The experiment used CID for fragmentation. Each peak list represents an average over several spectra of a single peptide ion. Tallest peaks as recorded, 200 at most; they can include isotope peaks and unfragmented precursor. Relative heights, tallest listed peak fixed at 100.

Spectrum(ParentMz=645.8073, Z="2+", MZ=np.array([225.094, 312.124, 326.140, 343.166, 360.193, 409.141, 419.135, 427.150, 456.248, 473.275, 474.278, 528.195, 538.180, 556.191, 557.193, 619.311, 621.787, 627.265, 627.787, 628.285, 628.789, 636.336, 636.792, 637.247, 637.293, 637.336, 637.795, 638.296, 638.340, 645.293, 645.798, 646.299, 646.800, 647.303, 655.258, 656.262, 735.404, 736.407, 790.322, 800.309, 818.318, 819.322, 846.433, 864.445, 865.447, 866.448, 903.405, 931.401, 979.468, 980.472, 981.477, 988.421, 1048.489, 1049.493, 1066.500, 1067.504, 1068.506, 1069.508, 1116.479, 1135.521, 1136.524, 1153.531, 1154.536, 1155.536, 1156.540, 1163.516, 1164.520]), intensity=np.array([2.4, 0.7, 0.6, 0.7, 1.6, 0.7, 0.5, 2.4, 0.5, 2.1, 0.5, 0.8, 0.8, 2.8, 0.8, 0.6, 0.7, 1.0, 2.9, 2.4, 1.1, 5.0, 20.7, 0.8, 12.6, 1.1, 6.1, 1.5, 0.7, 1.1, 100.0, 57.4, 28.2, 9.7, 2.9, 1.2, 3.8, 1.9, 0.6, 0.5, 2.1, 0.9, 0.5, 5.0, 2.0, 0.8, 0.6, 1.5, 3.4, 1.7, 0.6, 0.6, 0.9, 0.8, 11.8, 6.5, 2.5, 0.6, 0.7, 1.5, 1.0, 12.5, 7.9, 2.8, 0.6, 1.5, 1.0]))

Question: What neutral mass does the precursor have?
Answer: A neutral mass of 1289.600 Da follows from (m/z − 1.00728) × 2.

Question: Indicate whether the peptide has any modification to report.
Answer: None.

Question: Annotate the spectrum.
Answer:
360.193 y3
473.275 y4
636.336 y5
735.404 y6
864.445 y7
979.468 y8
1066.500 y9
1153.531 y10
225.094 b2
312.124 b3
427.150 b4
556.191 b5
655.258 b6
818.318 b7
931.401 b8
988.421 b9
1116.479 b10
343.166 y3-NH3
456.248 y4-NH3
619.311 y5-NH3
846.433 y7-H2O
1048.489 y9-H2O
1135.521 y10-H2O
409.141 b4-H2O
538.180 b5-H2O
637.247 b6-H2O
800.309 b7-H2O
528.195 a5
627.265 a6
790.322 a7
903.405 a8
636.792 precursor-H2O^2
645.798 precursor^2
419.135 internal SSDE
474.278 y4+i
557.193 b5+i
637.293 precursor-H2O^2+i
637.795 precursor-H2O^2+2i
638.296 precursor-H2O^2+3i
646.299 precursor^2+i
646.800 precursor^2+2i
647.303 precursor^2+3i
656.262 b6+i
736.407 y6+i
819.322 b7+i
865.447 y7+i
866.448 y7+2i
980.472 y8+i
981.477 y8+2i
1049.493 y9-H2O+i
1067.504 y9+i
1068.506 y9+2i
1069.508 y9+3i
1136.524 y10-H2O+i
1154.536 y10+i
1155.536 y10+2i
1156.540 y10+3i

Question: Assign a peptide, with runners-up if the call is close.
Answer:
1. HSSDEVYLGQR (99%)